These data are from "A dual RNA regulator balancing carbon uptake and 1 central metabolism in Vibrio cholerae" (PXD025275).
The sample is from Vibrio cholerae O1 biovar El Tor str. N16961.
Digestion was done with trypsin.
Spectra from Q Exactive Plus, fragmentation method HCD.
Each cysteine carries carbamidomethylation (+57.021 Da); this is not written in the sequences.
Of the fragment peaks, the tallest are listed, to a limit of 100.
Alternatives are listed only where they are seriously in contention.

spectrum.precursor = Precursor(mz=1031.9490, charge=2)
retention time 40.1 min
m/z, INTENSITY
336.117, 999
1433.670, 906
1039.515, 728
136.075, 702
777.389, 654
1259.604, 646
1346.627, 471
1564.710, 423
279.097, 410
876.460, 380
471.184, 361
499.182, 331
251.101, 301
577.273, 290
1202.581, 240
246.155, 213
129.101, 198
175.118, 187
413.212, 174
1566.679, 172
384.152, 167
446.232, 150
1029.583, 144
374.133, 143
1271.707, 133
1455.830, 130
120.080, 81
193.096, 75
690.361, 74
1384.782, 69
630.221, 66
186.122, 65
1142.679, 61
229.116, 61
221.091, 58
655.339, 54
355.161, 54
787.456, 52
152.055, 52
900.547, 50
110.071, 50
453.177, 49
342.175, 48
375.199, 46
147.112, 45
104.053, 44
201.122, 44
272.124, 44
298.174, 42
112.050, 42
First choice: DYGYMSSGYYVSLMAEAR
Assignment confidence: 99%
Competing matches: nothing close
Modifications: none; Precursor mass error: +1.1 ppm; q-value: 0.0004; Order not shown by the fragments: D1-Y2
Peak identities: y(1) at 175.118; y(2) at 246.155; y(3) at 375.199; y(4) at 446.232; y(5) at 577.273; y(6) at 690.361; y(7) at 777.389; y(8) at 876.460; y(9) at 1039.515; y(10) at 1202.581; y(11) at 1259.604; y(12) at 1346.627; y(13) at 1433.670; y(14) at 1564.710; b(2) at 279.097; b(3) at 336.117; b(4) at 499.182; b(5) at 630.221; a(2) at 251.101; a(4) at 471.184; internal YG-28 at 193.096; internal SL at 201.122; internal YG at 221.091; internal AEA at 272.124; internal YGY at 384.152; imm. M at 104.053; imm. Y at 136.075